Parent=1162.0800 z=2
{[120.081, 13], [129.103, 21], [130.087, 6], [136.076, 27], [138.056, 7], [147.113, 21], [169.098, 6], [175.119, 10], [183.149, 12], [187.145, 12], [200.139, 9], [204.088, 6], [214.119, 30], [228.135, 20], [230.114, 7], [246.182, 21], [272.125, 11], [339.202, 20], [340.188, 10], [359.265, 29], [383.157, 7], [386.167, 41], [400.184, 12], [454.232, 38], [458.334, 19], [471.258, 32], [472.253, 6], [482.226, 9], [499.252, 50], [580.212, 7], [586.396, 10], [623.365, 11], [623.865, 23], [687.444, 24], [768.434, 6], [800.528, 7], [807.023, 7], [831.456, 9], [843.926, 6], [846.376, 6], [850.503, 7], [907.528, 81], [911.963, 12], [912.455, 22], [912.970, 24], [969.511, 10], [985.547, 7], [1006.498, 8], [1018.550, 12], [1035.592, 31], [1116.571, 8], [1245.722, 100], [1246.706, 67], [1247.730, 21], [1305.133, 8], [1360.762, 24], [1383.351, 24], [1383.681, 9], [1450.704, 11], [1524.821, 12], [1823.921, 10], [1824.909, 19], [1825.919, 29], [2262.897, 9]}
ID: DVNLPC(+57.02)TYDPLQGYTQVLVK (90%)
Modified residues: carbamidomethylation on C6 | Theoretical neutral mass: 2322.1566 Da | Precursor error: -4.8 ppm | Protein match: V-set and immunoglobulin domain-containing protein 4 (VSIG4, Q9Y279) | Residues: 36-55 | Organism: Homo sapiens
Marked peaks:
  129.103 y1-H2O
  130.087 y1-NH3
  136.076 imm Y
  147.113 y1
  246.182 y2
  339.202 PLQ internal
  359.265 y3
  454.232 DPLQ internal
  458.334 y4
  586.396 y5
  623.365 y11²⁺
  687.444 y6
  850.503 y7
  907.528 y8
  1018.550 y9-NH3
  1035.592 y9
  1245.722 y11
  1360.762 y12

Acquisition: Sample: Homo sapiens. Dissociation method: HCD.